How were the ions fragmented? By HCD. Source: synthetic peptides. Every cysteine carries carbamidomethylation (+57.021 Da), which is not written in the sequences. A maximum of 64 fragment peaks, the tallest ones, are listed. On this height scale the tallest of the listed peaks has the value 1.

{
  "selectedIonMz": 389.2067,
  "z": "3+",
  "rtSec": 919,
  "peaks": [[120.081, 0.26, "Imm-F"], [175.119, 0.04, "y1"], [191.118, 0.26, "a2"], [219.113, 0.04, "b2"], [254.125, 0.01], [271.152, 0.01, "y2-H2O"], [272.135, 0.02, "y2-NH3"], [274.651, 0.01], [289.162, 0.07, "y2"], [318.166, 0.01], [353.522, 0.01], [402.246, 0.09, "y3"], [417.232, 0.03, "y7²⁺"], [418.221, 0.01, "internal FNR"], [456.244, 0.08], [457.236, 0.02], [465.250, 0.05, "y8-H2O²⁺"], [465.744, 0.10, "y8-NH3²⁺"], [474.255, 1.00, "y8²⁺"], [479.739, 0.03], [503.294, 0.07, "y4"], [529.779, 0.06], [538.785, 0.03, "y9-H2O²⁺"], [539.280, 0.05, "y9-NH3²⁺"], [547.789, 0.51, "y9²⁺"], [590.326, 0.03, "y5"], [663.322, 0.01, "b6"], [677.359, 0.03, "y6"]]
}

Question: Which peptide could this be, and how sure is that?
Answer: AFNRSSTLNR
How sure: 0.99